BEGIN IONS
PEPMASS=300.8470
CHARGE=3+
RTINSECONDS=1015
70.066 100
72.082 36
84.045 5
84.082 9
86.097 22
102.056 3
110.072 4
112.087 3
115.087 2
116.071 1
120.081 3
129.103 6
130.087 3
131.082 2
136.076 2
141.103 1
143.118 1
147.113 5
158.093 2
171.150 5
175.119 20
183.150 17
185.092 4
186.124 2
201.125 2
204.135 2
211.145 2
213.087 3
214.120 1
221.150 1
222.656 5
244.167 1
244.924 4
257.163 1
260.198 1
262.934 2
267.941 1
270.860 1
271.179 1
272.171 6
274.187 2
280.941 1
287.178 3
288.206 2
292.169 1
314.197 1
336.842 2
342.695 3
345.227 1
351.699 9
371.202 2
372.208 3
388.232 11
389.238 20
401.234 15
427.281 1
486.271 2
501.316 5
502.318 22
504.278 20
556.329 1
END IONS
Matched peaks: 175.12: y1; 222.66: y3^2; 287.18: y4^2; 351.70: y5^2; 401.23: y6^2; 158.09: y1-17; 314.20: y2-17; 427.28: y3-17; 342.70: y5-18^2; 171.15: a2; 72.08: immonium V; 84.05: immonium E-18; 86.10: immonium L/I; 102.06: immonium E; 112.09: immonium R-17
Matches:
  VVEEIRR (confidence 0.99)
Modified residues: none | Chemical formula: C38H69N13O12 | Calculated mass: 899.5189 Da | Bonds covered: 5 of 6

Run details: Derived from Homo sapiens. Urea denaturation and sonication, DTT reduction, iodoacetamide alkylation, LysC/trypsin overnight digestion, C18 StageTip cleanup; label-free LC-MS/MS on Orbitrap instruments. Cleavage enzyme: trypsin. Method used for fragmentation: HCD.